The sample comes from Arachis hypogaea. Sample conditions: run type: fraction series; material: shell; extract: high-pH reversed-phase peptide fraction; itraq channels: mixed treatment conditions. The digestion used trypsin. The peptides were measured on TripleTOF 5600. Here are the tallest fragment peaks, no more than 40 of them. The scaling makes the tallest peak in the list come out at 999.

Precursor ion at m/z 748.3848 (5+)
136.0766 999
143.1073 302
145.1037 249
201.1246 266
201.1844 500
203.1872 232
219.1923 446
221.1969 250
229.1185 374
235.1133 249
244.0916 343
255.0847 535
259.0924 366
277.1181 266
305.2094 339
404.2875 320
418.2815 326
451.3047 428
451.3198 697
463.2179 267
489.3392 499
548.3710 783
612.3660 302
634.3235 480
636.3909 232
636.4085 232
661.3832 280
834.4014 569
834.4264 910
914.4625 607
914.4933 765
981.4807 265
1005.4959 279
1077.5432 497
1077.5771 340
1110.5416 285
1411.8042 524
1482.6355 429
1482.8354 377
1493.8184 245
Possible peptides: {"[+304.2054]-VDDAEFEENEVYAIDIVASTGEGK[+304.2054]PK[+304.2054]": "good"}
Mods: an iTRAQ 8-plex tag on the N-terminus, an iTRAQ 8-plex tag on K24 and an iTRAQ 8-plex tag on K26
Elemental formula: C144[13C]21H261N38[15N]3O56
Theoretical neutral mass: 3736.9451 Da
Mass error: -15.4 ppm
Explained intensity: 35%
Backbone bonds with an ion: 8 of 25
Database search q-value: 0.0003
From protein: ERBB-3 BINDING PROTEIN 1 (Ahy_A02g006661, A0A445AKL9)
Position in protein: 209-234
Protein's organism: Arachis hypogaea
Neutral mass: 3736.888 Da
Order not shown by the fragments: A4-E5, E8-E10, V11-K24
Peaks accounted for: 136.0766 Imm-Y, 244.0916 internal GEG, 404.2875 b_1, 451.3198 y_1, 463.2179 internal EVYA, 548.3710 y_2, 634.3235 b_3, 834.4264 b_5, 981.4807 b_6, 1110.5416 b_7, 1482.6355 b_10